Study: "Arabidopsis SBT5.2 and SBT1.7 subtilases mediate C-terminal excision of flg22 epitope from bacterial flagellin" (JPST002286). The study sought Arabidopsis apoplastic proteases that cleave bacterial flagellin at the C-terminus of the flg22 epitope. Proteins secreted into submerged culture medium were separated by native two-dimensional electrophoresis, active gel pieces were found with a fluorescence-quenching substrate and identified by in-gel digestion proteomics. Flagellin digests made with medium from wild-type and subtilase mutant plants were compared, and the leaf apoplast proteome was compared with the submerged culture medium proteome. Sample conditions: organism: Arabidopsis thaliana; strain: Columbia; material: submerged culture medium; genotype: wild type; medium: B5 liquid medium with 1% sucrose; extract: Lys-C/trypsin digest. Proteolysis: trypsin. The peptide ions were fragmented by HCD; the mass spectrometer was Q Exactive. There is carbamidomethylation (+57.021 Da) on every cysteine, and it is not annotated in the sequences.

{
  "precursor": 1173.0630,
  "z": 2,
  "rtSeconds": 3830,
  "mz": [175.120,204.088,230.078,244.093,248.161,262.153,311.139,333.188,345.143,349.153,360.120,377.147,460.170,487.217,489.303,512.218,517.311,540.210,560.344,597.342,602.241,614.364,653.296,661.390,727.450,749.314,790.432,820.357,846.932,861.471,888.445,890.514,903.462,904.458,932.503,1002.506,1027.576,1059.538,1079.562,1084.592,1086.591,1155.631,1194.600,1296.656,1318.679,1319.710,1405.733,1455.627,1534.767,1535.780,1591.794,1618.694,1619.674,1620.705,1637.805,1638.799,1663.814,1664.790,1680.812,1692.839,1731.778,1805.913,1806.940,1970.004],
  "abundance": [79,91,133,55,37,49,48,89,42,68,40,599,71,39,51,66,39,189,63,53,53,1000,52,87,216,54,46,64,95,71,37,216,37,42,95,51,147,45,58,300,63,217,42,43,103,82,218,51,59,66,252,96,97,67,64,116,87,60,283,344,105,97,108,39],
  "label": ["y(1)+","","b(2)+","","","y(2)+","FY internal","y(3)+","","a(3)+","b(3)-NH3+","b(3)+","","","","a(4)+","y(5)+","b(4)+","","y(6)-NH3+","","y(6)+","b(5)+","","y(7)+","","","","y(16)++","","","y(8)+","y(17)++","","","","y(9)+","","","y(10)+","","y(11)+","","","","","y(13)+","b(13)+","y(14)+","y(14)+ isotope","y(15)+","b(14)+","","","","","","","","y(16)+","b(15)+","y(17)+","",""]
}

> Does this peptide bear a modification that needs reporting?
None to report.

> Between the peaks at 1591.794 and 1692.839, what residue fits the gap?
The interval measures 101.045 and matches threonine (T), residue mass 101.048.

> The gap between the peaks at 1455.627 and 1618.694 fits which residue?
A difference of 163.067 is observed; it matches tyrosine (Y), residue mass 163.063.

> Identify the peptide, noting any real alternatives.
  NDFYITGESYAGHYIPALASR, 99%

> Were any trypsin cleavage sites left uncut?
No, none.

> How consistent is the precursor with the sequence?
Theoretical m/z 1173.0635; mass error -0.4 ppm.

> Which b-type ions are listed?
b2, b3, b4, b5, b13, b14 and b15.